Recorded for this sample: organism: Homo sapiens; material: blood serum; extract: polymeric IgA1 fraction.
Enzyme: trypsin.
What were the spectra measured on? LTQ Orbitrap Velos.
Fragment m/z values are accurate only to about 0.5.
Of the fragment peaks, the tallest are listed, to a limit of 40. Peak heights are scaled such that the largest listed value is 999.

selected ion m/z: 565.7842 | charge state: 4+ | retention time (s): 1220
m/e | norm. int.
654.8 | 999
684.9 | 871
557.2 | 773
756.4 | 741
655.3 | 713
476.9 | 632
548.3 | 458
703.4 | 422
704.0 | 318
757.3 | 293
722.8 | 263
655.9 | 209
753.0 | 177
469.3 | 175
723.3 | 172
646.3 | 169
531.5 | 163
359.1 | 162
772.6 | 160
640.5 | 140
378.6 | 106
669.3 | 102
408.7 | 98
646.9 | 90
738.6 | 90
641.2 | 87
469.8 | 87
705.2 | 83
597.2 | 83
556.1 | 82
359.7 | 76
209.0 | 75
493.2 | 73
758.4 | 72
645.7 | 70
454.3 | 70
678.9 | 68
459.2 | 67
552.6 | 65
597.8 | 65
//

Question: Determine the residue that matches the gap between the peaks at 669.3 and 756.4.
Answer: For a gap of 87.1, the match is serine (S), with residue mass 87.0.

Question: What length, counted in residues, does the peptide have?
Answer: It contains 21 residues.

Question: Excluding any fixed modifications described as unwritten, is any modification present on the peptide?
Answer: No, none.

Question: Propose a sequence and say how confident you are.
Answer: {"AHDQGAHVTYIDPVSSQIGHK": "99%"}

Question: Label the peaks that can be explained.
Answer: 209.0 -> b2 | 359.1 -> b7^2+ | 378.6 -> y7^2+ | 408.7 -> b8^2+ | 454.3 -> y4 | 459.2 -> b9^2+ | 476.9 -> y9^2+ | 531.5 -> b15^3+ or b10-H2O^2+ | 645.7 -> b12-H2O^2+ | 654.8 -> b12^2+ | 669.3 -> y6 | 684.9 -> y19^3+ | 703.4 -> b13^2+ | 722.8 -> y13^2+ | 753.0 -> b14^2+ | 756.4 -> y7 | 757.3 -> y7 13C | 772.6 -> y14^2+

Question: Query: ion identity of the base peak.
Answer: Identity of m/z 654.8: b12^2+ - the first 12 residues (AHDQGAHVTYID), charge 2+.

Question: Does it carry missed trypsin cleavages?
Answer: It has none.